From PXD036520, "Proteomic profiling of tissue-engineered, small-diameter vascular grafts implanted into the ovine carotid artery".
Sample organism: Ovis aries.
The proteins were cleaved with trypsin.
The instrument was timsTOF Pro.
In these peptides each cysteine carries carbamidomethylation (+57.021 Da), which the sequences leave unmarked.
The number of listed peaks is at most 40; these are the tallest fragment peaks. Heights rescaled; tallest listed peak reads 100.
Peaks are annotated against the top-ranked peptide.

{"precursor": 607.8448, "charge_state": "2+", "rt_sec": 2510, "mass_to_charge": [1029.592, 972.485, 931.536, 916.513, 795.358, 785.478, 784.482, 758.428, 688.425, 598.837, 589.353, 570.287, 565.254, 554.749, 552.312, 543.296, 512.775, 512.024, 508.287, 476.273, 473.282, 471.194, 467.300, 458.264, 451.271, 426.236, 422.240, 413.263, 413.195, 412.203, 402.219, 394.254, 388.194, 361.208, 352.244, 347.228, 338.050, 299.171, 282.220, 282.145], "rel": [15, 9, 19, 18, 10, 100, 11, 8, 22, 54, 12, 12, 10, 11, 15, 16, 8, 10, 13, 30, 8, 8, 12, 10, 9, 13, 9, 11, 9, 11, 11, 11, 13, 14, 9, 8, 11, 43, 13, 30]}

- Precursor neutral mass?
  1213.675 Da, obtained as 2 × (m/z − 1.00728).

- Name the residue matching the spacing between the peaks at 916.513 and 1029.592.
  A difference of 113.079 is observed; it matches leucine or isoleucine (L/I), residue mass 113.084.

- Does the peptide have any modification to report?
  No modifications to list.

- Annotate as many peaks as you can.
  282.145: b3-NH3+; 299.171: b3+; 347.228: y3+; 412.203: b4-H2O+; 458.264: y4-H2O+; 476.273: y4+; 589.353: y5+; 598.837: prec-H2O++; 688.425: y6+; 785.478: y7+; 916.513: y8+; 1029.592: y9+

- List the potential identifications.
  QGLMPVLESLK, probability 99%

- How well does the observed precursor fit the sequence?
  Calculation gives m/z 607.8443, hence an error of +0.8 ppm.

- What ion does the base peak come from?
  Peak m/z 785.478 -> y7+: the last 7 residues (PVLESLK), charge 1+.

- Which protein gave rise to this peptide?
  Apolipoprotein A1 (APOA1, A0AC11CS51), residues 223 to 233.

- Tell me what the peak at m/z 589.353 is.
  Ion y5+ is the peak at m/z 589.353: the last 5 residues (LESLK), charge 1+.